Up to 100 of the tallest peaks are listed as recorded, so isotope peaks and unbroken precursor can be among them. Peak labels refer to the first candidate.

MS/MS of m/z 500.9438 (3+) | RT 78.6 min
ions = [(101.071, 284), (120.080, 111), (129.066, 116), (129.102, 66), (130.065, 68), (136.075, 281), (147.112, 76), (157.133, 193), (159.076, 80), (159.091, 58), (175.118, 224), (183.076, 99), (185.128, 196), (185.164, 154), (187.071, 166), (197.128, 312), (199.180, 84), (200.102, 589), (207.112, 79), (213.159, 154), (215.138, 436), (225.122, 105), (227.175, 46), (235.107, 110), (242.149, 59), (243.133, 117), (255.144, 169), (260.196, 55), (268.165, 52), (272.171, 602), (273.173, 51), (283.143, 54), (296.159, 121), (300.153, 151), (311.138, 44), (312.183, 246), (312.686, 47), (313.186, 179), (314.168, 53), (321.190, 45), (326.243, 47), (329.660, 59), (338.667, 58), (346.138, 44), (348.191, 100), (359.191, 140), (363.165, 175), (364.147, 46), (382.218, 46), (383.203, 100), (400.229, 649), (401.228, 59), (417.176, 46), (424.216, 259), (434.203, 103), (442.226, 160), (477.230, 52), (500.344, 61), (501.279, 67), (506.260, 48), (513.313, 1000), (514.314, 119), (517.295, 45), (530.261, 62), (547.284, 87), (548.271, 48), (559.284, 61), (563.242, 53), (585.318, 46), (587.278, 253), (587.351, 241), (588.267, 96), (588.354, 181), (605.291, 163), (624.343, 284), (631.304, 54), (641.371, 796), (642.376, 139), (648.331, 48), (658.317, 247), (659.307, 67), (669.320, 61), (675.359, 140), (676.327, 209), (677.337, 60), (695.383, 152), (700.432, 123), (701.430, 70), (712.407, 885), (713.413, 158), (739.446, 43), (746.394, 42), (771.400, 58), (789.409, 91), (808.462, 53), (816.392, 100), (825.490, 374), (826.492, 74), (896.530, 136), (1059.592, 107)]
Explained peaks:
175.118 → y1
272.171 → y2
400.229 → y3
513.313 → y4
641.371 → y5
321.190 → y5^2
712.407 → y6
825.490 → y7
896.530 → y8
1059.592 → y9
243.133 → b2
314.168 → b3
442.226 → b4
605.291 → b5
676.327 → b6
789.409 → b7
255.144 → y2-17
382.218 → y3-18
383.203 → y3-17
624.343 → y5-17
695.383 → y6-17
348.191 → y6-17^2
808.462 → y7-17
225.122 → b2-18
296.159 → b3-18
424.216 → b4-18
587.278 → b5-18
588.267 → b5-17
658.317 → b6-18
659.307 → b6-17
771.400 → b7-18
215.138 → a2
648.331 → a6
157.133 → internal IA-28
185.128 → internal IA
200.102 → internal AQ
207.112 → internal YA-28
235.107 → internal YA
242.149 → internal QI
313.186 → internal IAQ
363.165 → internal AQY
434.203 → internal AQYA
101.071 → Imm-Q
136.075 → Imm-Y
273.173 → y2 iso1
401.228 → y3 iso1
514.314 → y4 iso1
642.376 → y5 iso1
713.413 → y6 iso1
826.492 → y7 iso1
Peptide call: EIAQYALAQIQPR
Conf.: secure
Could also be: none found
Mods: none; Formula: C67H109N19O20; Calculated monoisotopic mass: 1499.8096 Da; Explained intensity: 71%; Bond coverage: 11 of 12; From protein: COP9 signalosome complex subunit 4 (AXG93_267s1160, A0A176VJ99); Residues: 164-176; Organism: Marchantia polymorpha; Measured neutral mass: 1499.810 Da

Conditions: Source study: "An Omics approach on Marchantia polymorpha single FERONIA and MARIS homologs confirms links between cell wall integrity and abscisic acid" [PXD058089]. In terms of species, the sample is from Marchantia polymorpha. Conditions of this sample: run type: fraction series; material: thallus with rhizoids; pooled conditions: Tak-1, Tak-2, Mpfer-1, Mpmri-1; extract: strong cation exchange fractionation; fraction: SCX fraction 7. Enzymatic digestion was performed using trypsin. Instrument and fragmentation method: Q Exactive Plus, HCD.